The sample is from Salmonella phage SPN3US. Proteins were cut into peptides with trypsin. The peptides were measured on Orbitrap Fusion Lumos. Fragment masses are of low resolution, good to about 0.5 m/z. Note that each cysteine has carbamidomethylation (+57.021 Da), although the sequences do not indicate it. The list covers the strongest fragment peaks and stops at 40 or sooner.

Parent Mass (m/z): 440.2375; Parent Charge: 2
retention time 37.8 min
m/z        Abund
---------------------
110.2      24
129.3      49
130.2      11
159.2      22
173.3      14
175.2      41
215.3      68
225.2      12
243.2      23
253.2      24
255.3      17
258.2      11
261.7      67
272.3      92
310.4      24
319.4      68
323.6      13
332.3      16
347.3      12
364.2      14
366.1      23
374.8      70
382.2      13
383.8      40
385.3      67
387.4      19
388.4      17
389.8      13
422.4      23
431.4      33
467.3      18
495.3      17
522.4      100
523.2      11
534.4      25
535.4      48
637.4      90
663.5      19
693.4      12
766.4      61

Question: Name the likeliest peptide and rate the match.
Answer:
1. LEDHLPR (confident, 99%)

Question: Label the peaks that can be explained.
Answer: 110.2 (Imm-H), 175.2 (y1), 215.3 (a2), 225.2 (b2-H2O), 243.2 (b2), 255.3 (y2-NH3), 261.7 (y4^2+), 272.3 (y2), 310.4 (y5-H2O^2+), 319.4 (y5^2+), 383.8 (y6^2+), 385.3 (y3), 431.4 (precursor-H2O^2+), 467.3 (a4), 495.3 (b4), 522.4 (y4), 523.2 (y4 isotope), 637.4 (y5), 766.4 (y6)

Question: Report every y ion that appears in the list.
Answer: y1, y2, y3, y4, y5 and y6.

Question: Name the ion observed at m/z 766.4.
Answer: m/z: 766.4 | Ion: y6 | Description: the last 6 residues (EDHLPR), charge 1+